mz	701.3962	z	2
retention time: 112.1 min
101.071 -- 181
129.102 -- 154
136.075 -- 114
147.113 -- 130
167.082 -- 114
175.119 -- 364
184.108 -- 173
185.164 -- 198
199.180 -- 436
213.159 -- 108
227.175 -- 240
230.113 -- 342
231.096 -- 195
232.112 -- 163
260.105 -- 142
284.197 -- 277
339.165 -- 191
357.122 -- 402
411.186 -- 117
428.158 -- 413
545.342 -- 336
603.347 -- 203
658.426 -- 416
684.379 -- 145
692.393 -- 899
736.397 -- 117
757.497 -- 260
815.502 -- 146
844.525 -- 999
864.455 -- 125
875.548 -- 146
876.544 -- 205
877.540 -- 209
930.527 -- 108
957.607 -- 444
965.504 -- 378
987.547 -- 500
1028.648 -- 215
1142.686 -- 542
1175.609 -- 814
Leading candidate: QMNALSVLGLLSR
Assignment confidence: 99%
Molecular formula: C60H108N18O18S
Mass error: -2.2 ppm
Intensity explained: 60%
Bonds covered: 8 of 12
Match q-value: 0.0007
Precursor neutral mass: 1400.778 Da
Residues the ladder does not order: Q1-M2, G9-S12
Marked peaks:
101.071 -- 181 "a1"
129.102 -- 154 "?"
136.075 -- 114 "?"
147.113 -- 130 "?"
167.082 -- 114 "?"
175.119 -- 364 "y1"
184.108 -- 173 "?"
185.164 -- 198 "VL-CO internal"
199.180 -- 436 "LL-CO internal"
213.159 -- 108 "VL internal"
227.175 -- 240 "LL internal"
230.113 -- 342 "?"
231.096 -- 195 "?"
232.112 -- 163 "a2"
260.105 -- 142 "b2"
284.197 -- 277 "LGL internal"
339.165 -- 191 "?"
357.122 -- 402 "b3-NH3"
411.186 -- 117 "?"
428.158 -- 413 "b4-NH3"
545.342 -- 336 "y5"
603.347 -- 203 "?"
658.426 -- 416 "y6"
684.379 -- 145 "?"
692.393 -- 899 "prec-H2O^2"
736.397 -- 117 "?"
757.497 -- 260 "y7"
815.502 -- 146 "?"
844.525 -- 999 "y8"
864.455 -- 125 "?"
875.548 -- 146 "?"
876.544 -- 205 "?"
877.540 -- 209 "?"
930.527 -- 108 "?"
957.607 -- 444 "y9"
965.504 -- 378 "?"
987.547 -- 500 "?"
1028.648 -- 215 "y10"
1142.686 -- 542 "y11"
1175.609 -- 814 "?"

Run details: Digestion protease: trypsin. The spectra come from Orbitrap Exploris 480, and fragmentation was by HCD.